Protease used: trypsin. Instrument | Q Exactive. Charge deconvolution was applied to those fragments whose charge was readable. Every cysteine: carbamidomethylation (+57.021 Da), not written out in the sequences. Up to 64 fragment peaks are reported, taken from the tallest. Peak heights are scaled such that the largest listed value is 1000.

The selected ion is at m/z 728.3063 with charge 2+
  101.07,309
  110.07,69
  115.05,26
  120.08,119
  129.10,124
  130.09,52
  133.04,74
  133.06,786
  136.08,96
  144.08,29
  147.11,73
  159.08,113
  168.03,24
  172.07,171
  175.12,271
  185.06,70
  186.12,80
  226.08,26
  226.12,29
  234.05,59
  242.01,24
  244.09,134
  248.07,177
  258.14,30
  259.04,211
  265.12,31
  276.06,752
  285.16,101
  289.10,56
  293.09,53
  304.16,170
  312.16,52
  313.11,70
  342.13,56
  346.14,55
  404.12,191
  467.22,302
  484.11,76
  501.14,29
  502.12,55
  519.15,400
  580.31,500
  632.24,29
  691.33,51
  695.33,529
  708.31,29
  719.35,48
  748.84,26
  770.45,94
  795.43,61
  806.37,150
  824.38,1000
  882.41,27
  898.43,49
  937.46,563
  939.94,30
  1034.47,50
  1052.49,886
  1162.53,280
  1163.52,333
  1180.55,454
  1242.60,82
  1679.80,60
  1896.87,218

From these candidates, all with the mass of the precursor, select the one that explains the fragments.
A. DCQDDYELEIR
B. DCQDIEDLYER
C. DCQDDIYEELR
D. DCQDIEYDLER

Option B.

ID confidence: almost certain, 99%
Fragment matches: {"y6": 824.38, "y8": 1052.49, "b2": 276.06, "y7": 937.46, "y5": 695.33, "y4": 580.31, "y9": 1180.55, "b4": 519.15, "y9-NH3": 1163.52, "Imm-Q": 101.07, "y3": 467.22, "y9-H2O": 1162.53, "y1": 175.12, "b3": 404.12, "a2": 248.07, "y2": 304.16, "y6-H2O": 806.37, "internal-QD": 244.09, "Imm-Y": 136.08, "Imm-C(cam)": 133.04, "internal-CQ": 289.10, "b4-NH3": 502.12, "y8-H2O": 1034.47, "b4-H2O": 501.14, "b5": 632.24}